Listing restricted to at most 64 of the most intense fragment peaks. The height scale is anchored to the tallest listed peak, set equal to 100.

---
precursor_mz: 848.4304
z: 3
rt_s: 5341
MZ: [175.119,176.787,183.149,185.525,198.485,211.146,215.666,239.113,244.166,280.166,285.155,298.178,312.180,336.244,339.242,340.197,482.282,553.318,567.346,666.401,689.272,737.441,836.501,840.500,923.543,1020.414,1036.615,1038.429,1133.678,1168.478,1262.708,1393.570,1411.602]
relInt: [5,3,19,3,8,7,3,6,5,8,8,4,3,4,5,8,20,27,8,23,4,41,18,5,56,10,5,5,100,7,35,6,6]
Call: IGNMSYENGAMLEPLSVALAGLHR - confident
Mods: none; Molecular formula: C110H179N31O34S2; Monoisotopic mass: 2542.2672 Da; Error: +0.8 ppm; Matched intensity: 86%; Bond coverage: 13 of 23; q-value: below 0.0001; From protein: L-arabinitol 4-dehydrogenase (SMACR_01326, A0A8S8ZWD2)
Matched peaks:
175.119: y1
312.180: y2
482.282: y4
553.318: y5
666.401: y6
737.441: y7
836.501: y8
923.543: y9
1036.615: y10
1133.678: y11
567.346: y11 2+
1262.708: y12
285.155: b3
1168.478: b11
1020.414: b10-NH3
1393.570: b13-NH3
183.149: internal PL-CO
211.146: internal PL
280.166: internal PLS-H2O
298.178: internal PLS

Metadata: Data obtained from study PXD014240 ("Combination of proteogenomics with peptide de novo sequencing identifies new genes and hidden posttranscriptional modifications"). Taxon: Sordaria macrospora. Experimental condition: strain: R19027 (wild type); genotype: wild type; genome: PRJNA391581; material: mycelium; time: 7 days; medium: BMM liquid medium; method: trypsin digestion, pH 8. enzyme=trypsin.